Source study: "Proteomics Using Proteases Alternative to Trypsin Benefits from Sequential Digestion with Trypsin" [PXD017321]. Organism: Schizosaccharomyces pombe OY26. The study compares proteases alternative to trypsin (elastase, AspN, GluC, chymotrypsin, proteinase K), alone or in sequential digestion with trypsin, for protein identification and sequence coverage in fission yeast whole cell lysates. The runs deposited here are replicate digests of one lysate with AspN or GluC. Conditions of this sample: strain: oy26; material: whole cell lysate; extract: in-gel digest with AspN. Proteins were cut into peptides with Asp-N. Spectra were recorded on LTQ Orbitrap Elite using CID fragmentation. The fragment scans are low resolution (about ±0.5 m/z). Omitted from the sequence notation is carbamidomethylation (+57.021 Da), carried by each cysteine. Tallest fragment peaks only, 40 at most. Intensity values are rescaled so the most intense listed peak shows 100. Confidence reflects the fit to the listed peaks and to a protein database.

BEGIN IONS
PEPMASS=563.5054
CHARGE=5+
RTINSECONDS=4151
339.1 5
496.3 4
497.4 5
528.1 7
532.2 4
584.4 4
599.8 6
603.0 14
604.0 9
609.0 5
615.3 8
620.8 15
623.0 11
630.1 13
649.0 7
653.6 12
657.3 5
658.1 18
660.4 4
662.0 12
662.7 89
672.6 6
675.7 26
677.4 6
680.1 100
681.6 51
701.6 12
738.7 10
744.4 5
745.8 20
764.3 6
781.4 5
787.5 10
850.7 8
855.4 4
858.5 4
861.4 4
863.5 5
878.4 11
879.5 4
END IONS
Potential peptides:
  PAGTKEQIECPLKGVTLLNSPRYNK	confident
Modified residues: only the fixed ones | Chemical formula: C123H205N35O38S | Precursor error: +0.0 ppm | Share of listed intensity explained: 43% | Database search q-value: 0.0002 | Taxon: Schizosaccharomyces pombe | Measured neutral mass: 2812.491 Da
Peak labels:
677.4  y5
339.1  y5++
764.3  y6
878.4  y7
496.3  y8++
681.6  y12++
850.7  y15++
620.8  y16+++
701.6  y18+++
584.4  b6
662.7  b12++
855.4  b16++
745.8  y13++ or b21+++
879.5  y7 isotope